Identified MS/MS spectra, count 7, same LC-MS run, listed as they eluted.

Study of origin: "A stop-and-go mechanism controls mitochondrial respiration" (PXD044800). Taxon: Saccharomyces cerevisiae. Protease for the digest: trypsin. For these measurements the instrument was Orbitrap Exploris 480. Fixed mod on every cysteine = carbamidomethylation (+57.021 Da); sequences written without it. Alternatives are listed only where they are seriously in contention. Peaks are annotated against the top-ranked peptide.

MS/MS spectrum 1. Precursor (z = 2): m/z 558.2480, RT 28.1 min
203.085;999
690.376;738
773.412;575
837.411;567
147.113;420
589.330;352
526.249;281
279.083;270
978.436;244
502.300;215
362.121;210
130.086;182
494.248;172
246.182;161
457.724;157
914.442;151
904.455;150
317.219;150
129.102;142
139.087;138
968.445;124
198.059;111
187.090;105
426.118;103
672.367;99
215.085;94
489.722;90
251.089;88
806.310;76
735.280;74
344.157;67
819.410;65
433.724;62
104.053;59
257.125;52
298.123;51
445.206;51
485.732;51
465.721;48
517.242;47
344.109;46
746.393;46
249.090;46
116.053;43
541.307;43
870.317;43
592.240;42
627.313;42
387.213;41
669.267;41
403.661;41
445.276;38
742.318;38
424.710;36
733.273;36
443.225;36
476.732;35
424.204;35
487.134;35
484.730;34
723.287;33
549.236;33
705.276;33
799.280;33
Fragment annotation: {"y1+ +K": 147.113, "y2+ +V": 246.182, "y3+ +A": 317.219, "y4+ +Q": 445.276, "y5+ +G": 502.300, "y6+ +S": 589.330, "y7+ +T": 690.376, "y8+ +M(+15.99)": 837.411, "y9+ +M": 968.445, "y9++": 484.730, "b2+ +M(+15.99)M": 279.083, "b3+ +M(+15.99)": 426.118, "b7+": 799.280, "b8+ +A": 870.317, "y1-H2O+": 129.102, "y1-NH3+": 130.086, "y7-H2O+": 672.367, "y8-CH4SO+": 773.412, "y8-H2O+": 819.410, "y9-CH4SO+": 904.455, "b2-CH4SO+": 215.085, "b3-CH4SO+": 362.121, "b7-CH4SO+": 735.280, "a2+": 251.089, "precursor-CH4SO++": 526.249, "precursor-H2O++": 549.236, "M(+15.99)T internal": 249.090, "GQA internal": 257.125, "SGQA internal": 344.157, "immonium M": 104.053}
Top hit: M(+15.99)MM(+15.99)TSGQAVK 95%
Mass error: -0.6 ppm

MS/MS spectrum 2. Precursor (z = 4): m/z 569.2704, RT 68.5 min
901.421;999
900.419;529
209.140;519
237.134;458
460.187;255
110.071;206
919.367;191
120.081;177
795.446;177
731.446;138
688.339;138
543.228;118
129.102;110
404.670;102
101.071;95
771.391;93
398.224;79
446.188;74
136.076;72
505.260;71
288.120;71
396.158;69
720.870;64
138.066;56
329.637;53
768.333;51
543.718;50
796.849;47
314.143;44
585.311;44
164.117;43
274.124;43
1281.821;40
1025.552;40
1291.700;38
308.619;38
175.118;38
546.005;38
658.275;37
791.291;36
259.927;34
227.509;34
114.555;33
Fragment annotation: {"y4+": 585.311, "y6+ +PL": 795.446, "y6++": 398.224, "b4+": 446.188, "b5++ +E": 288.120, "b7++ +TD": 396.158, "b8+ +Q": 919.367, "b8++": 460.187, "y1-H2O+": 129.102, "y6-CH4SO+": 731.446, "y11-CH4SO+": 1291.700, "b6-H2O+": 658.275, "b6-H2O++": 329.637, "b10-H2O++": 543.228, "b10-NH3++": 543.718, "immonium Q": 101.071, "immonium H": 110.071, "immonium F": 120.081, "immonium Y": 136.076}
Top hit: HGHNETDQPSFTQPLM(+15.99)YKK 90%
Mass error: -0.4 ppm | Protein: 2-oxoglutarate dehydrogenase, mitochondrial (KGD1, P20967)

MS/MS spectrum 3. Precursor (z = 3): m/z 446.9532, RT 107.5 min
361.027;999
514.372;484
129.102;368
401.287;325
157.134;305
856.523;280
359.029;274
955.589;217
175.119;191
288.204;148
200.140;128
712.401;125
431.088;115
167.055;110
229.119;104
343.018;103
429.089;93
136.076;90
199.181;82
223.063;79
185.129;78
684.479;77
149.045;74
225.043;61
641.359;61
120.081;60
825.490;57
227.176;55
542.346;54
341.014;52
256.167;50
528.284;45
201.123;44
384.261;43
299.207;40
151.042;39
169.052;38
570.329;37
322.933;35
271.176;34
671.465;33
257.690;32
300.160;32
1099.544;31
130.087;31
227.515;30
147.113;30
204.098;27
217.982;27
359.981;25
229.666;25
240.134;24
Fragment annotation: {"y1+ +R": 175.119, "y2+ +I": 288.204, "y3+ +L": 401.287, "y4+ +L": 514.372, "y4++": 257.690, "y6+ +GL": 684.479, "y8+ +GD": 856.523, "y9+ +V": 955.589, "y10++ +K": 542.346, "b2+ +AL": 185.129, "b3+ +A": 256.167, "b4+ +K": 384.261, "b8+": 712.401, "b9+ +L": 825.490, "y2-NH3+": 271.176, "a2+": 157.134, "LL-CO internal": 199.181, "AK internal": 200.140, "LL internal": 227.176, "AKV internal": 299.207}
Top hit: ALAKVGDGLLLIR 99%
Mass error: -1.3 ppm | Protein: Prohibitin-1 (PHB1, P40961)

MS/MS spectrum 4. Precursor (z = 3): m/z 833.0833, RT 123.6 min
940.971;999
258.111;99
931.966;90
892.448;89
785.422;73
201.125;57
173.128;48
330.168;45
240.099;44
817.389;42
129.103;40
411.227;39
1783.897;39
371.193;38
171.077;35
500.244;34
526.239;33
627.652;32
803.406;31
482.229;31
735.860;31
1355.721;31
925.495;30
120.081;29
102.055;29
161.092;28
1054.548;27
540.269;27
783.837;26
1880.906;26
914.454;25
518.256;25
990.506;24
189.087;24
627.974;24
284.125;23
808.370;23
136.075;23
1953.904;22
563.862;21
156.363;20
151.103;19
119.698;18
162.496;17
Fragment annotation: {"y3+ +YTK": 411.227, "y4+ +E": 540.269, "y8+": 925.495, "y9+ +E": 1054.548, "y12+ +SLT": 1355.721, "y16+": 1783.897, "y16++": 892.448, "y17+ +P": 1880.906, "y17++": 940.971, "y18++ +V": 990.506, "b2+ +ST": 189.087, "b5+ +SIE": 518.256, "y1-H2O+": 129.103, "y17-H2O++": 931.966, "b2-H2O+": 171.077, "b3-H2O+": 258.111, "b4-H2O+": 371.193, "b5-H2O+": 500.244, "a2+": 161.092, "SI-CO internal": 173.128, "SI internal": 201.125, "SIE internal": 330.168, "PPMAE internal": 526.239, "immonium E": 102.055, "immonium Y": 136.075}
Top hit: STSIEVPPMAESLTEGSLKEYTK 90%
Mass error: -1.0 ppm | Protein: Dihydrolipoyllysine-residue succinyltransferase component of 2-oxoglutarate dehydrogenase complex, mitochondrial (KGD2, P19262)

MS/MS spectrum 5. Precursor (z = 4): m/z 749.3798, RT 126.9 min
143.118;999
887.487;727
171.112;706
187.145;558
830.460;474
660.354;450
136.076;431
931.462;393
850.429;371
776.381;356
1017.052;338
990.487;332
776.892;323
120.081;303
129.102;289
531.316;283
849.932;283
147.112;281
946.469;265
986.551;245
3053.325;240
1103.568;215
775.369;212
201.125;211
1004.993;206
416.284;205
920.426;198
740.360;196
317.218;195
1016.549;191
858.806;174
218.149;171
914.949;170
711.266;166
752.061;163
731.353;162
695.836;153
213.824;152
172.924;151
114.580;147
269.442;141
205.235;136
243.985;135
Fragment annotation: {"y1+ +K": 147.112, "y2+ +A": 218.149, "y3+ +V": 317.218, "y4+ +V": 416.284, "y5+ +D": 531.316, "y6+ +E": 660.354, "y8+ +GI": 830.460, "y9+ +G": 887.487, "y10+ +V": 986.551, "b14++": 776.381, "b15++ +F": 849.932, "b16++ +Y": 931.462, "b17++ +M(+15.99)": 1004.993, "y1-H2O+": 129.102, "y2-NH3+": 201.125, "GI-CO internal": 143.118, "GI internal": 171.112, "immonium F": 120.081, "immonium Y": 136.076, "b15++ 13C": 850.429}
Top hit: AILEGKYDNIPEHAFYM(+15.99)VGGIEDVVAK 90%
Mass error: +1.9 ppm | Protein: ATP synthase subunit beta (ATP2, A6ZQ77)

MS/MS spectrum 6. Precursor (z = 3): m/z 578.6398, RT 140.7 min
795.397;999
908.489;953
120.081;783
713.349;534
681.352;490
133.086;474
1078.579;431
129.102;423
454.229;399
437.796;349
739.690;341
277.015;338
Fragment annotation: {"y4+": 454.229, "y6+ +NL": 681.352, "y7+ +N": 795.397, "y8+ +L": 908.489, "y10+ +GI": 1078.579, "b7+": 713.349, "y1-H2O+": 129.102}
Top hit: DQGELIGILNNLGYSK 90%
Mass error: -1.1 ppm | Protein: NADH-cytochrome b5 reductase 2 (MCR1, P36060)

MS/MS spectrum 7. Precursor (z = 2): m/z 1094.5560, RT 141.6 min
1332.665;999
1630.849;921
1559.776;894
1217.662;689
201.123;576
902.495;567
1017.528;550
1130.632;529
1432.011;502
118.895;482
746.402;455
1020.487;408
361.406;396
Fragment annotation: {"y6+": 746.402, "y8+ +GV": 902.495, "y9+ +D": 1017.528, "y12+ +DSL": 1332.665, "y14+ +NL": 1559.776, "y15+ +A": 1630.849, "b2+ +SL": 201.123}
Top hit: SLEDLANLDSLDGVDTELIR 90%
Mass error: +3.1 ppm | Protein: Inner membrane assembly complex subunit 17 (INA17, Q02888)